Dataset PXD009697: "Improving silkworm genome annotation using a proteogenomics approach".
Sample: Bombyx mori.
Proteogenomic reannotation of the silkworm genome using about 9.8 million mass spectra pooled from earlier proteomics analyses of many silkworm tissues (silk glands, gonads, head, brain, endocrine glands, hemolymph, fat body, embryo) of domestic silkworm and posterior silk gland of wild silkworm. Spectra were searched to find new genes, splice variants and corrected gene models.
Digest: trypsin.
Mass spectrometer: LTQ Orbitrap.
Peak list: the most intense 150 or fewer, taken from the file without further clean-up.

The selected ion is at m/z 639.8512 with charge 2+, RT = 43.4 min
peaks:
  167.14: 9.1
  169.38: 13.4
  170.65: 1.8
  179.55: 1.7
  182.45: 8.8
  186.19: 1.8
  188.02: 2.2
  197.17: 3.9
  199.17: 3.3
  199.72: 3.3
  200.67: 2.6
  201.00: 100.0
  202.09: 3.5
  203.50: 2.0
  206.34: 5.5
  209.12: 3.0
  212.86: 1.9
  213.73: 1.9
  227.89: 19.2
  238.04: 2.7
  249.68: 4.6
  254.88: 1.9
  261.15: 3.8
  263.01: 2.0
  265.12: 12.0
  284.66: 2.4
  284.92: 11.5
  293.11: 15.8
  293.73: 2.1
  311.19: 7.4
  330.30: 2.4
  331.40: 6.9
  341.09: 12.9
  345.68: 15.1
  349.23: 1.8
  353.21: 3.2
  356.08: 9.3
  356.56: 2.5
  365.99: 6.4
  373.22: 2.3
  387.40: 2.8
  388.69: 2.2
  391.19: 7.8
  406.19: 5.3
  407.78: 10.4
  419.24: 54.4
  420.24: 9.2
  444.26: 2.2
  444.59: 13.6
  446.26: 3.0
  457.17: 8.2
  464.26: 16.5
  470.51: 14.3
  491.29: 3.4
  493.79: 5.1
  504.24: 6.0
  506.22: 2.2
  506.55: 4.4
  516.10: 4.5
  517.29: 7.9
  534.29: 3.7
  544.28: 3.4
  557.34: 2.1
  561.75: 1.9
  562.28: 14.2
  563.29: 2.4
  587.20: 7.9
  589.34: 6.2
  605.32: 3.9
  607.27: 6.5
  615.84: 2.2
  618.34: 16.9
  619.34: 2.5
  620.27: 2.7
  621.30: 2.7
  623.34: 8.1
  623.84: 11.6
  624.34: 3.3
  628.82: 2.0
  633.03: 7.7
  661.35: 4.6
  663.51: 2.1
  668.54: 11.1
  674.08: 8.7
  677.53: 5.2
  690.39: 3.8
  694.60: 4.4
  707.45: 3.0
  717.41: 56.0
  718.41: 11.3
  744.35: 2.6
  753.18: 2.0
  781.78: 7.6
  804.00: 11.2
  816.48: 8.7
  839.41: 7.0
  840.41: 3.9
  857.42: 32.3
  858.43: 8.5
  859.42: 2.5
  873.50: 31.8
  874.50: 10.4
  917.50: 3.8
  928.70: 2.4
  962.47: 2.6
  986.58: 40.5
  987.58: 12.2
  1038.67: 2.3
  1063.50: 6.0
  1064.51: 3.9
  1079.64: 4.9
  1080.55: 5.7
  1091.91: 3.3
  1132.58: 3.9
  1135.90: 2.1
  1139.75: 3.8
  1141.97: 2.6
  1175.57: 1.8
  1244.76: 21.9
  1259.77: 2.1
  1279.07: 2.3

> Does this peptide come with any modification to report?
Yes, it is modified: deamidation on Q2.

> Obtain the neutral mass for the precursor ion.
Using (m/z − 1.00728) × 2, the mass is 1277.688 Da.

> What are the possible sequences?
{"YQ[+0.9840]LGVVTAEGIK": 0.98}

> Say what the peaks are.
265.12 is a(2), 293.11 is b(2), 406.19 is b(3), 446.26 is y(4), 493.79 is y(10)^2+, 534.29 is a(5), 544.28 is b(5)-H2O, 562.28 is b(5), 563.29 is b(5) isotope, 618.34 is y(6), 619.34 is y(6) isotope, 661.35 is b(6), 717.41 is y(7), 718.41 is y(7) isotope, 816.48 is y(8), 873.50 is y(9), 874.50 is y(9) isotope, 962.47 is b(9), 986.58 is y(10), 987.58 is y(10) isotope, 1132.58 is b(11)

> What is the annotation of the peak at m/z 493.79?
The signal at m/z 493.79 is annotated y(10)^2+: the last 10 residues (LGVVTAEGIK), charge 2+.